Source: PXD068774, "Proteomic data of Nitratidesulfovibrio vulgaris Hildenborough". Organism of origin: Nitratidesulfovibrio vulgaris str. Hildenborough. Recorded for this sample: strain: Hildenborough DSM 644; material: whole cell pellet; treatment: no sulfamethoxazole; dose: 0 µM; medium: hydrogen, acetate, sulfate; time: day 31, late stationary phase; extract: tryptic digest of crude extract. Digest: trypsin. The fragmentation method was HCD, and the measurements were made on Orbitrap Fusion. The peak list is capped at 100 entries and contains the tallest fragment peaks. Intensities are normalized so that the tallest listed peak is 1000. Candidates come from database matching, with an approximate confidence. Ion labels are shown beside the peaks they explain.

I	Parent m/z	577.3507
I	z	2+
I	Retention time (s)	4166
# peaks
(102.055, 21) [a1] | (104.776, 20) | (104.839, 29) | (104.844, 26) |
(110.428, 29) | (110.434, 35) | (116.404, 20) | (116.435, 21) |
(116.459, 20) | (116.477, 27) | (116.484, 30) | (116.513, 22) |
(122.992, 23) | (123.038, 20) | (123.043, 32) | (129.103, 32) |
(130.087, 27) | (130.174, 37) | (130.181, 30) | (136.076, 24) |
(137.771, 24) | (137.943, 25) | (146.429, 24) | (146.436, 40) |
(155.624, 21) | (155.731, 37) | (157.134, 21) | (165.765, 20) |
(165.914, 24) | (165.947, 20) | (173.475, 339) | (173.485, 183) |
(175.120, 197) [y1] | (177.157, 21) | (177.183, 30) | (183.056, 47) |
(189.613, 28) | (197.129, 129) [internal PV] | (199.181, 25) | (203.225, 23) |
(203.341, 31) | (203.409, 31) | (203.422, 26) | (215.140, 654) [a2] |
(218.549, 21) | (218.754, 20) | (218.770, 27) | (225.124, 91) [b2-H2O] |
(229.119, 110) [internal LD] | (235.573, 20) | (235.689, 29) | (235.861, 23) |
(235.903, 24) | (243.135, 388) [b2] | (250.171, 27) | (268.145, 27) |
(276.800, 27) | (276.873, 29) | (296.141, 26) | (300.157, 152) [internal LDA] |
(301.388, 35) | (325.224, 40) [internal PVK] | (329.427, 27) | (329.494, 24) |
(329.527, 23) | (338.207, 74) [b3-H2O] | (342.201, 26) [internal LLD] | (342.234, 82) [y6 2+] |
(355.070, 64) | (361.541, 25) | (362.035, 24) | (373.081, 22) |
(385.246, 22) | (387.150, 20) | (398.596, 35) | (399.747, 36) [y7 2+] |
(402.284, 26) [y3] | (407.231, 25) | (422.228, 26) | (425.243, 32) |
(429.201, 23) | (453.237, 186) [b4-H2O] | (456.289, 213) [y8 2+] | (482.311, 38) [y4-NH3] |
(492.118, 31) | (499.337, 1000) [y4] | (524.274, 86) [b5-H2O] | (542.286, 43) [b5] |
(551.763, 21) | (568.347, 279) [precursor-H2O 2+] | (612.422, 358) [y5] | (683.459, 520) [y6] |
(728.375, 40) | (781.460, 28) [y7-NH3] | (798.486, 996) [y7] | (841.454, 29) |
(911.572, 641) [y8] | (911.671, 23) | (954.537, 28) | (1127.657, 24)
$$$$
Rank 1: ELLDALPVKR
Certainty: 0.99
Precursor error: +0.2 ppm
Cleavages seen: 7 of 9
Organism: Nitratidesulfovibrio vulgaris
Precursor neutral mass: 1152.687 Da